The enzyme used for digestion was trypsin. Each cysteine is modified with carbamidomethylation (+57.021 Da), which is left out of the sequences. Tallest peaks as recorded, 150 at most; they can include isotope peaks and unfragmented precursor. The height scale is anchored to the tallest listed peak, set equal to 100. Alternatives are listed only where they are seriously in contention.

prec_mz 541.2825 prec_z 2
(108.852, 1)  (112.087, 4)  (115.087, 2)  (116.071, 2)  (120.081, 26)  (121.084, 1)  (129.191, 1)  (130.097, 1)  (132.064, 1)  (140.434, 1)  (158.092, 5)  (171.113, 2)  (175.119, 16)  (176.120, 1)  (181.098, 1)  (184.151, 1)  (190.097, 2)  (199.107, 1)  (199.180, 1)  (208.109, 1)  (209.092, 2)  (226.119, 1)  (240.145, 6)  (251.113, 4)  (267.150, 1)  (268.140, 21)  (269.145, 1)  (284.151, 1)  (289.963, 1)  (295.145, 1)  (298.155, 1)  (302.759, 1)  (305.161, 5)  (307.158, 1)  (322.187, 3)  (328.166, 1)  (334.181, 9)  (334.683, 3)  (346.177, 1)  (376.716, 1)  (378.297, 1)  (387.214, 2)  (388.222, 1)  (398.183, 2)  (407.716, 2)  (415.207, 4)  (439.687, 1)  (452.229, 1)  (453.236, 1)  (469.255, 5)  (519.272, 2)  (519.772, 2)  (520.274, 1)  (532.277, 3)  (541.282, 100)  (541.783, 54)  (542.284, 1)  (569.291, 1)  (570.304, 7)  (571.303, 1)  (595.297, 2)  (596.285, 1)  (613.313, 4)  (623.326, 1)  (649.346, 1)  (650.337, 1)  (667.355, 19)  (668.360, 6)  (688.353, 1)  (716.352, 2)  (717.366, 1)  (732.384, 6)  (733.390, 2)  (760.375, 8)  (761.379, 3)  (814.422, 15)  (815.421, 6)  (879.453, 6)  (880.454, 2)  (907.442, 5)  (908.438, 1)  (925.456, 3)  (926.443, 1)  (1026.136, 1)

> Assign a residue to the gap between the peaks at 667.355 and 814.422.
The residue matching the gap of 147.067 is phenylalanine (F), residue mass 147.068.

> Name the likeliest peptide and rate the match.
  [Gln->pyro-Glu]-QRFPTFFR	confident, 99%

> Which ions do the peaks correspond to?
541.282 parent++, 541.783 parent++ 13C, 120.081 F immonium, 268.140 b2+, 667.355 y5+, 175.119 y1+, 814.422 y6+, 334.181 y5++, 760.375 b6+, 570.304 y4+, 879.453 a7+, 815.421 y6+ 13C, 668.360 y5+ 13C, 240.145 a2+, 732.384 a6+, 158.092 y1-NH3+, 305.161 y2-NH3+, 469.255 y3+, 907.442 b7+, 112.087 R-NH3 immonium, 251.113 b2-NH3+, 415.207 b3+, 613.313 b5+, 322.187 y2+, 532.277 parent-H2O++, 334.683 y5++ 13C, 761.379 b6+ 13C, 880.454 a7+ 13C, 387.214 a3+, 595.297 b5-H2O+, 733.390 a6+ 13C, 398.183 b3-NH3+, 407.716 y6++, 171.113 int(PT-CO), 298.155 b5-H2O++, 199.107 int(PT), 649.346 y5-H2O+, 571.303 y4+ 13C, 908.438 b7+ 13C, 452.229 y3-NH3+, 328.166 int(FPT-H2O), 121.084 F immonium 13C, 269.145 b2+ 13C, 267.150 int(FF-CO), 181.098 int(PT-H2O), 596.285 b5-NH3+, 346.177 int(FPT), 176.120 y1+ 13C, 295.145 int(FF), 307.158 b5++, 542.284 parent++ 13C2

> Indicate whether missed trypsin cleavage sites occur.
Total missed: 1 (after R2).

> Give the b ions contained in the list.
b2, b3, b5, b6 and b7.